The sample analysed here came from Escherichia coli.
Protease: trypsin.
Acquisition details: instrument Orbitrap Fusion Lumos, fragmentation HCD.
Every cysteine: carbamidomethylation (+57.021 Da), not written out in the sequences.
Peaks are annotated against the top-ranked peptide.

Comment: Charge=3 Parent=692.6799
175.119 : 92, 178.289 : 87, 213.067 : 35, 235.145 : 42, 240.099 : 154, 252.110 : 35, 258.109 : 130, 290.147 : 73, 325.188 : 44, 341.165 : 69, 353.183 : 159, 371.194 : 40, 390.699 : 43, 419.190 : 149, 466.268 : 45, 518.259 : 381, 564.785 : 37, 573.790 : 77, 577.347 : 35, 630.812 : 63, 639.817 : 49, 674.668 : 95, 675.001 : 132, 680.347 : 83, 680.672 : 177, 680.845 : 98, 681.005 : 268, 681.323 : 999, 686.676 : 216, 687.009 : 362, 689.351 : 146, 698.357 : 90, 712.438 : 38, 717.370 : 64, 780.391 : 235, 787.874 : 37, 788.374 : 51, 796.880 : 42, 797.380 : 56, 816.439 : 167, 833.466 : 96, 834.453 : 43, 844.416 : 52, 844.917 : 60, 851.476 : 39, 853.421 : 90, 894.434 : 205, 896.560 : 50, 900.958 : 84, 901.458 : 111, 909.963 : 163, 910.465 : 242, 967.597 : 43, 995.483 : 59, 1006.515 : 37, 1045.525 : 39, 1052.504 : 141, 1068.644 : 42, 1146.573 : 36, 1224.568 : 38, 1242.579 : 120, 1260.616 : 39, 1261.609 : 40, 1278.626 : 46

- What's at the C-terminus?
  Arginine, symbol R.

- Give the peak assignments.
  [(175.119, "y1"), (240.099, "b2-H2O"), (252.110, "int. NH"), (258.109, "b2"), (290.147, "y2"), (341.165, "y5^2"), (353.183, "b3-H2O"), (371.194, "b3"), (390.699, "y6^2"), (419.190, "y3"), (466.268, "b4-H2O"), (518.259, "y4"), (639.817, "b11-H2O^2"), (681.323, "y5"), (686.676, "precursor-H2O^3"), (687.009, "precursor-NH3^3"), (689.351, "b12-H2O^2"), (698.357, "b12^2"), (717.370, "b6-H2O"), (780.391, "y6"), (787.874, "y13-H2O^2"), (788.374, "y13-H2O^2 iso1"), (796.880, "y13^2"), (797.380, "y13^2 iso1"), (816.439, "b7-H2O"), (834.453, "b7"), (844.416, "y14-H2O^2"), (844.917, "y14-H2O^2 iso1"), (853.421, "y14^2"), (894.434, "y7"), (900.958, "y15-H2O^2"), (901.458, "y15-NH3^2"), (909.963, "y15^2"), (910.465, "y15^2 iso1"), (995.483, "y8"), (1006.515, "b8-H2O"), (1052.504, "y9"), (1224.568, "y10-H2O"), (1242.579, "y10"), (1278.626, "b11-H2O")]

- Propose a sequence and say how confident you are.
  EQLLNHVW[Trp->Kynurenin]GTNVYVEDR
P(correct): 90%
Could also be: none found